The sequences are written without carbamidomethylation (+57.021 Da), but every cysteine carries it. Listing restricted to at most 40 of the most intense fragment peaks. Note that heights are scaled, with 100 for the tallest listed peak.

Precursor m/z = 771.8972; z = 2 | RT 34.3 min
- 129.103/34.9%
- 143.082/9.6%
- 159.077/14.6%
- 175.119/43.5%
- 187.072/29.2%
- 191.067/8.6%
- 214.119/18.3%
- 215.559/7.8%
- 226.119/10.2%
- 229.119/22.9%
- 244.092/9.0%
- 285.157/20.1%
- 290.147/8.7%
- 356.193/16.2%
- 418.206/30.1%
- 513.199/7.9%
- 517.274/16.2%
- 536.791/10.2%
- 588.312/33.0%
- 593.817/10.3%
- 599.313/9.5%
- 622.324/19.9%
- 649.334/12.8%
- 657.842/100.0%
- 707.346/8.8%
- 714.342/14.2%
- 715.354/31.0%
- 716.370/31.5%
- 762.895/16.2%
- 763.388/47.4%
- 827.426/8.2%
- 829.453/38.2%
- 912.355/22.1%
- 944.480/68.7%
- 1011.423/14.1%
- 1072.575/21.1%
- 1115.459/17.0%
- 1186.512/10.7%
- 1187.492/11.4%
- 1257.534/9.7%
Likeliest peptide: LDAGNKDLQAVQDR
Conf.: 99%
Other possibilities: none found
Monoisotopic mass: 1541.7798 Da | Share of listed intensity explained: 74% | Bonds covered: 13 of 13 | Protein: Uncharacterized protein (Esi_0189_0025, D7FPF1) | Residues: 155-168 | Precursor neutral mass: 1541.780 Da
What each peak is: int DA-CO 159.077; y1 175.119; int DA 187.072; b2 229.119; int QD 244.092; y2 290.147; y3 418.206; y4 517.274; y9^2 536.791; y5 588.312; y10^2 593.817; b6 599.313; y11^2 622.324; y12-NH3^2 649.334; y12^2 657.842; b7 714.342; y13^2 715.354; y6 716.370; precursor-H2O^2 762.895; precursor-NH3^2 763.388; b8 827.426; y7 829.453; y8 944.480; y9 1072.575

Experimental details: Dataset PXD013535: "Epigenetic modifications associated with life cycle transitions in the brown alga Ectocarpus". Origin (species): Ectocarpus siliculosus. The sample: strain: Ec32; material: histones from isolated nuclei; extract: acid-extracted histones, SDS-PAGE gel band, protease digest. Protein digestion was performed with trypsin. Instrument: Q Exactive HF-X; fragmentation: HCD.